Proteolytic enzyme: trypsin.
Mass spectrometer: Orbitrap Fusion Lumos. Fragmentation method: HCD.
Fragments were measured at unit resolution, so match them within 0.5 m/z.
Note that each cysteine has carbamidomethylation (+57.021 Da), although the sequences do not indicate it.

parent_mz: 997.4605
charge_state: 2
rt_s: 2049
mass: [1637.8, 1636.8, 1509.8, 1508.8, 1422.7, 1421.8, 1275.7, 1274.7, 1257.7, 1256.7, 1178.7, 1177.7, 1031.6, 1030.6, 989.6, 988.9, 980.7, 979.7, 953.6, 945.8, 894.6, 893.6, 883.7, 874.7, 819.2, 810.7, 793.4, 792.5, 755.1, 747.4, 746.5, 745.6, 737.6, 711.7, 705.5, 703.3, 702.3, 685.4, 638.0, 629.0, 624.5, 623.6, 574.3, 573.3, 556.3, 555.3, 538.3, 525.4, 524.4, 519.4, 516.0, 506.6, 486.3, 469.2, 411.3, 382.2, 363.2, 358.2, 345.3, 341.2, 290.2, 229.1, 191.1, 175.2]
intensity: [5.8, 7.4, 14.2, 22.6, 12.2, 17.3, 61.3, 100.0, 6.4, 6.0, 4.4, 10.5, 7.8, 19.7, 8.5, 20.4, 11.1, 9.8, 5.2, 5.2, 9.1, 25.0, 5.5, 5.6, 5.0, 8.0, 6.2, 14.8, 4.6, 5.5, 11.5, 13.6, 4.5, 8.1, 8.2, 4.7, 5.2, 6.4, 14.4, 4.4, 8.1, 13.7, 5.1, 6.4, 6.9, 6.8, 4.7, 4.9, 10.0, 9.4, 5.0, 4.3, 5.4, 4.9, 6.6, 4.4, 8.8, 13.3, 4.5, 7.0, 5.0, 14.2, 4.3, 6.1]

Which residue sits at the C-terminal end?
Arginine, symbol R.

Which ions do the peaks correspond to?
1274.7 = y(11), 1275.7 = y(11) isotope, 893.6 = y(8), 1508.8 = y(13), 1030.6 = y(9), 1421.8 = y(12), 792.5 = y(7), 638.0 = y(11)++, 1509.8 = y(13) isotope, 229.1 = b(2), 358.2 = b(3), 1422.7 = y(12) isotope, 1177.7 = y(10), 519.4 = y(5), 894.6 = y(8) isotope, 363.2 = y(3), 705.5 = y(6), 711.7 = y(12)++, 1031.6 = y(9) isotope, 1636.8 = y(14), 341.2 = b(3)-NH3, 556.3 = b(5)-NH3, 555.3 = b(5)-H2O, 573.3 = b(5), 1257.7 = y(11)-NH3, 793.4 = y(7) isotope, 175.2 = y(1), 1256.7 = y(11)-H2O, 1637.8 = y(14) isotope, 883.7 = y(15)++, 486.3 = b(4), 702.3 = b(6)-H2O, 516.0 = y(9)++, 819.2 = y(14)++, 469.2 = b(4)-NH3, 755.1 = y(13)++, 345.3 = y(3)-H2O, 1178.7 = y(10) isotope, 629.0 = y(11)-H2O++

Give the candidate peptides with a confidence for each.
NNEQSFPFHTSWGVSTR
Assignment confidence: confident
Could also be: none

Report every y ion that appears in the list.
y1, y3, y5, y6, y7, y8, y9, y10, y11, y12, y13, y14 and y15.

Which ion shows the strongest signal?
m/z 1274.7 corresponds to y(11), i.e. the last 11 residues (PFHTSWGVSTR), charge 1+.

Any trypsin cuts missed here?
None present.